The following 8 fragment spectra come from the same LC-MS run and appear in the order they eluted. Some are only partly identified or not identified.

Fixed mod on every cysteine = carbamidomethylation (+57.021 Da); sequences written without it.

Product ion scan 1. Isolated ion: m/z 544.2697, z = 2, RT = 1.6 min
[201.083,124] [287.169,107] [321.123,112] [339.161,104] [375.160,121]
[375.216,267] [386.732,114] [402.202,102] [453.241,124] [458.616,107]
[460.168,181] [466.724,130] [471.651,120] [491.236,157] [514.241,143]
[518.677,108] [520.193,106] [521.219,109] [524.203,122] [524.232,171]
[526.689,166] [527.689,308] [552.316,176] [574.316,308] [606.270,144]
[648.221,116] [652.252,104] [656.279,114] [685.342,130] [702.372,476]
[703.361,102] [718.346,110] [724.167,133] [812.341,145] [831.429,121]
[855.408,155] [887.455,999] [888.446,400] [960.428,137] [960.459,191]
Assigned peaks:
ion	m/z
y5	574.316
y6-NH3	685.342
y6	702.372
y8	887.455
ID: AEGQQAQVEK (confidence 75%)

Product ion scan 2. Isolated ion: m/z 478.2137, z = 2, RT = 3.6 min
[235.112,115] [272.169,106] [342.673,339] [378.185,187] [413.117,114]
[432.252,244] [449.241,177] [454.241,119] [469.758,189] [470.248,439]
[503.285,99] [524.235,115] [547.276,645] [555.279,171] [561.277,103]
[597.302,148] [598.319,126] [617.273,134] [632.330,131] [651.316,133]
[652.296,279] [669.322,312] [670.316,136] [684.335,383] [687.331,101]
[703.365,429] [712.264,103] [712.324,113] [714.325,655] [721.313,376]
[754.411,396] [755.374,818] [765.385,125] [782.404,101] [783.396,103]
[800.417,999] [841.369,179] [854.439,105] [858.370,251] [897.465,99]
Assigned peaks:
ion	m/z
y5	561.277
y6	721.313
y7	858.370
ID: PHCDLGEK (confidence 65%)

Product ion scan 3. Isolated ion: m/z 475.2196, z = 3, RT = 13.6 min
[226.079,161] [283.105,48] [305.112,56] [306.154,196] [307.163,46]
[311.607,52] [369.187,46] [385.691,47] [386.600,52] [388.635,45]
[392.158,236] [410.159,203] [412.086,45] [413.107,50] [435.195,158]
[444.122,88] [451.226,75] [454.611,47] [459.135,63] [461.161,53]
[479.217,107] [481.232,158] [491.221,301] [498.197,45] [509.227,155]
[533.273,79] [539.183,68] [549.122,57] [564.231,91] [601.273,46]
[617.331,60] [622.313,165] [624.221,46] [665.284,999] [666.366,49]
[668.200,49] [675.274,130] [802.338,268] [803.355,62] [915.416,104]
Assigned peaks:
ion	m/z
b2	226.079
y2	306.154
b4	410.159
y3	435.195
a5	481.232
b5-H2O	491.221
b5	509.227
y4	564.231
b6	622.313
y5	665.284
y6	802.338
y7	915.416
ID: QD(-18.01)PSVLHTEEMR (confidence 45%); or QDPS(-18.01)VLHTEEMR (confidence 40%)

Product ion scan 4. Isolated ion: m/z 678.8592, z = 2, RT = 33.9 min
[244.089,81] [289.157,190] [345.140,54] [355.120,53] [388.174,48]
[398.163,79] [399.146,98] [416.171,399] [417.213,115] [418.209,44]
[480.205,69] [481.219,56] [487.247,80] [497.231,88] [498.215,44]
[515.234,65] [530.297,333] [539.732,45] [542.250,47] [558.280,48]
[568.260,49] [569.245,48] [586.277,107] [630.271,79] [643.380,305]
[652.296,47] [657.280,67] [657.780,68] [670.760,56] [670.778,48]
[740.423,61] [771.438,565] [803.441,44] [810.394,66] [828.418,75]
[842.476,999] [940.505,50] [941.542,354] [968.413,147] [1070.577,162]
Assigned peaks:
ion	m/z
NE internal	244.089
y3	289.157
b4-H2O	398.163
b4-NH3	399.146
b4	416.171
y4	417.213
a5	487.247
b5-H2O	497.231
b5-NH3	498.215
b5	515.234
y5	530.297
a6	558.280
b6-H2O	568.260
b6-NH3	569.245
b6	586.277
y6	643.380
y7	771.438
b8-NH3	810.394
y8	842.476
b9	940.505
y9	941.542
y10	1070.577
ID: ATNEVAQLIQGGR (confidence 99%)

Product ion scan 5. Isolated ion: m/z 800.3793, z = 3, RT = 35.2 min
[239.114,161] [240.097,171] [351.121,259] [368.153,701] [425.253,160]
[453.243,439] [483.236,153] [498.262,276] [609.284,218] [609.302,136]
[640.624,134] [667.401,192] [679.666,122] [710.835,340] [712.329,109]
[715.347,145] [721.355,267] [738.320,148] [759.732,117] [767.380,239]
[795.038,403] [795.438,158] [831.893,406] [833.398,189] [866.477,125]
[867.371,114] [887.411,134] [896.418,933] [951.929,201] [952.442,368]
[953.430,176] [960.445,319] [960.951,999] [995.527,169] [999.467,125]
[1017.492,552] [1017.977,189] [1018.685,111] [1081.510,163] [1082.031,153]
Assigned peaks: no ion series assigned
ID: unknown

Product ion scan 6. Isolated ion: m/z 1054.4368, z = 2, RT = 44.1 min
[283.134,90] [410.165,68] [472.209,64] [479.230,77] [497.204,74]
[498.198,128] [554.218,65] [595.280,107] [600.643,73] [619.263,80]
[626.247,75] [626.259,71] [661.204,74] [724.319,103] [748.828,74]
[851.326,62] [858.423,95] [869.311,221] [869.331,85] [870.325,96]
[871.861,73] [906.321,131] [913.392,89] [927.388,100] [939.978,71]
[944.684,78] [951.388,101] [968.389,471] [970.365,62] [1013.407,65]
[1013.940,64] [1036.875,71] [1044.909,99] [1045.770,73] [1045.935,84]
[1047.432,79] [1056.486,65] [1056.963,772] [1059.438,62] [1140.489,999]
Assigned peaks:
ion	m/z
b4	497.204
y4	595.280
y5	724.319
b7-H2O	851.326
b7	869.331
b8	968.389
p-NH3^2	1045.935
b9-H2O	1047.432
y9	1140.489
ID: DAYFQEDVPMSTEEQYR (confidence 65%)

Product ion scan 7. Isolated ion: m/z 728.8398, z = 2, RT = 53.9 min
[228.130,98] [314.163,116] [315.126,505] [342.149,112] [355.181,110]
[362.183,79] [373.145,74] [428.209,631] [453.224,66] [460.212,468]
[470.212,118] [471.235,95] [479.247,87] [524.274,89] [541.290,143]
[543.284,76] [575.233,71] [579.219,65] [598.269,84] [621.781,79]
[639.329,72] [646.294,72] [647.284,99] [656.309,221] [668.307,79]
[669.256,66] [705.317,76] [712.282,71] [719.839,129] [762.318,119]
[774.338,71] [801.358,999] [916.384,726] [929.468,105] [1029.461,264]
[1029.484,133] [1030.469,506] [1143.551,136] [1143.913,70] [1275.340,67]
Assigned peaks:
ion	m/z
b3	315.126
y2	342.149
b4	428.209
PSFQ internal	460.212
y3	470.212
b5	541.290
PSFQW internal	646.294
p-H2O^2	719.839
y6	801.358
y7	916.384
y8	1029.461
ID: NAELIDPSFQWH (confidence 90%)

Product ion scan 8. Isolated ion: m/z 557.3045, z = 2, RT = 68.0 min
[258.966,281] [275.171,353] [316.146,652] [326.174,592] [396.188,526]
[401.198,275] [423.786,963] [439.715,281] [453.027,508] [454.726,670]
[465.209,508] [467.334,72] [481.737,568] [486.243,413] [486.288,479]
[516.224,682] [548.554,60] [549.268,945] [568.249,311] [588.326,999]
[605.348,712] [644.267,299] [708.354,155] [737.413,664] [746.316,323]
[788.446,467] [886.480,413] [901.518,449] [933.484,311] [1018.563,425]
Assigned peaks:
ion	m/z
y2	275.171
DIS internal	316.146
b3	326.174
SLEA internal	401.198
y5	588.326
b7-H2O	708.354
y7	788.446
y8	901.518
ID: PDISLEALQK (confidence 65%)

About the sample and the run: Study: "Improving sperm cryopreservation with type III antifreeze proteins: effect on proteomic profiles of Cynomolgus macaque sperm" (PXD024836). Experimental condition: organism: Macaca fascicularis; material: sperm. Proteins were subjected to digestion with trypsin. Recorded on timsTOF Pro.